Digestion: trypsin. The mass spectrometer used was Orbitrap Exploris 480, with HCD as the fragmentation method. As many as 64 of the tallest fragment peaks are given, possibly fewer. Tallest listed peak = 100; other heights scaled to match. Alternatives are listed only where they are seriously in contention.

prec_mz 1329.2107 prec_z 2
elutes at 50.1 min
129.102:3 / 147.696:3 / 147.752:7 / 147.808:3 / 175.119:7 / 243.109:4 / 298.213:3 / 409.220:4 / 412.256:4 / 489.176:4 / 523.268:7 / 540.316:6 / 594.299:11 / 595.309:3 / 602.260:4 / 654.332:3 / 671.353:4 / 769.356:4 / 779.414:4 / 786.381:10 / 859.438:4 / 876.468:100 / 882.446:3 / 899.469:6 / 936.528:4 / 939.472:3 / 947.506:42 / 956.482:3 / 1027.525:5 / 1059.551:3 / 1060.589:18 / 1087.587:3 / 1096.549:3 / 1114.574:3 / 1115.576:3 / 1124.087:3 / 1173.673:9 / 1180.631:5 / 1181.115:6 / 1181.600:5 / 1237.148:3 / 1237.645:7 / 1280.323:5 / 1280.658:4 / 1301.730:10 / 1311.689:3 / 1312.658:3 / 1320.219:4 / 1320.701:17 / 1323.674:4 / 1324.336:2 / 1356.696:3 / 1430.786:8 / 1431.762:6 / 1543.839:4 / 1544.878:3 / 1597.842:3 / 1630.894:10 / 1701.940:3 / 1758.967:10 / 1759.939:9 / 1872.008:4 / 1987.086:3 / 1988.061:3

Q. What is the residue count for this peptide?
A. 25 residues long.

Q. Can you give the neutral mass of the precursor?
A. The expression (m/z − 1.00728) × 2 evaluates to 2656.407 Da.

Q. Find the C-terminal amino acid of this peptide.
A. Arginine (R).

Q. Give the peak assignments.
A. 175.119 is y1 | 409.220 is y3 | 523.268 is y4 | 594.299 is y5 | 779.414 is y7 | 876.468 is y8 | 947.506 is y9 | 1060.589 is y10 | 1173.673 is y11 | 1301.730 is y12 | 1430.786 is y13 | 1543.839 is y14 | 1630.894 is y15 | 1701.940 is y16 | 1758.967 is y17 | 1872.008 is y18 | 936.528 is y18^2 | 1987.086 is y19 | 1059.551 is y20^2 | 1237.148 is y23^2 | 298.213 is b3 | 412.256 is b4 | 540.316 is b5 | 671.353 is b6 | 786.381 is b7 | 899.469 is b8 | 956.482 is b9 | 1027.525 is b10 | 1114.574 is b11 | 1356.696 is b13 | 1597.842 is b15 | 859.438 is y8-NH3 | 654.332 is b6-NH3 | 769.356 is b7-NH3 | 882.446 is b8-NH3 | 939.472 is b9-NH3 | 1096.549 is b11-H2O | 1320.219 is precursor-H2O^2 | 1320.701 is precursor-NH3^2 | 243.109 is internal-NQ | 489.176 is internal-NQMD | 1115.576 is b11+i | 1237.645 is y23^2+i

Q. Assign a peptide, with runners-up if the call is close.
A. ALLNQMDLGASLEQLLAPGKANSFR
Match confidence: 99%